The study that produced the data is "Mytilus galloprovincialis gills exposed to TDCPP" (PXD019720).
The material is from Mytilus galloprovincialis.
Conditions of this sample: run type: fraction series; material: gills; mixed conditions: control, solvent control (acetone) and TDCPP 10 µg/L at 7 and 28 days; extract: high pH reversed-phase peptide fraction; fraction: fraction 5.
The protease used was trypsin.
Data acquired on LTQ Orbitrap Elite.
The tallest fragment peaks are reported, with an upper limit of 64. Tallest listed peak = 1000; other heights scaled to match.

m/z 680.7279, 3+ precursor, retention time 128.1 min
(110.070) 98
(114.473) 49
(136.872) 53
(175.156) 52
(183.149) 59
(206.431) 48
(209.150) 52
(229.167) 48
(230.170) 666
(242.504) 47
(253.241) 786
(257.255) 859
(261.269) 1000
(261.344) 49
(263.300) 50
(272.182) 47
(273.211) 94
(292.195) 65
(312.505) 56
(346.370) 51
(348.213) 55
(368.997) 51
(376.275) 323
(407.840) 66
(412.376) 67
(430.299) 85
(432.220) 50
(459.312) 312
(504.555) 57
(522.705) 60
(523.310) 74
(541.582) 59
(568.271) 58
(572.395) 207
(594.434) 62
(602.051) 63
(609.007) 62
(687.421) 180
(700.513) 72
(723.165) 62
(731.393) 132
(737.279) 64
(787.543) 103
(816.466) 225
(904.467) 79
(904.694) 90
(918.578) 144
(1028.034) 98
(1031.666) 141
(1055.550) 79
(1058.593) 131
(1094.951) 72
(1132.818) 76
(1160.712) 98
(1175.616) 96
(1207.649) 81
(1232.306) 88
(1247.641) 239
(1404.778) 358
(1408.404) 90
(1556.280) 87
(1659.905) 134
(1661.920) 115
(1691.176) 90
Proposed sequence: [+229.1629]-K[+229.1629]ISMLEEDIM[+15.9949]K[+229.1629] (confidence 0.90)
Elemental formula: C81[13C]12H161N16[15N]3O26S2
Monoisotopic mass: 2039.1615 Da
Mass error: +0.2 ppm
Intensity explained: 34%
Cleavages seen: 8 of 10
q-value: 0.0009
Residues the ladder does not order: K1-I2, E7-D8
Identified fragments:
(110.070) 98 = unassigned
(114.473) 49 = unassigned
(136.872) 53 = unassigned
(175.156) 52 = unassigned
(183.149) 59 = unassigned
(206.431) 48 = unassigned
(209.150) 52 = unassigned
(229.167) 48 = unassigned
(230.170) 666 = intact tag
(242.504) 47 = unassigned
(253.241) 786 = unassigned
(257.255) 859 = unassigned
(261.269) 1000 = unassigned
(261.344) 49 = unassigned
(263.300) 50 = unassigned
(272.182) 47 = unassigned
(273.211) 94 = unassigned
(292.195) 65 = unassigned
(312.505) 56 = unassigned
(346.370) 51 = unassigned
(348.213) 55 = unassigned
(368.997) 51 = unassigned
(376.275) 323 = y_1
(407.840) 66 = unassigned
(412.376) 67 = unassigned
(430.299) 85 = unassigned
(432.220) 50 = y_5-NH3^2+
(459.312) 312 = y_2-CH4SO
(504.555) 57 = unassigned
(522.705) 60 = unassigned
(523.310) 74 = y_2
(541.582) 59 = unassigned
(568.271) 58 = unassigned
(572.395) 207 = y_3-CH4SO
(594.434) 62 = unassigned
(602.051) 63 = unassigned
(609.007) 62 = unassigned
(687.421) 180 = y_4-CH4SO
(700.513) 72 = b_2
(723.165) 62 = unassigned
(731.393) 132 = unassigned
(737.279) 64 = unassigned
(787.543) 103 = b_3
(816.466) 225 = y_5-CH4SO
(904.467) 79 = unassigned
(904.694) 90 = unassigned
(918.578) 144 = b_4
(1028.034) 98 = unassigned
(1031.666) 141 = b_5
(1055.550) 79 = unassigned
(1058.593) 131 = y_7-CH4SO
(1094.951) 72 = unassigned
(1132.818) 76 = unassigned
(1160.712) 98 = b_6
(1175.616) 96 = unassigned
(1207.649) 81 = unassigned
(1232.306) 88 = unassigned
(1247.641) 239 = unassigned
(1404.778) 358 = b_8
(1408.404) 90 = unassigned
(1556.280) 87 = unassigned
(1659.905) 134 = unassigned
(1661.920) 115 = unassigned
(1691.176) 90 = unassigned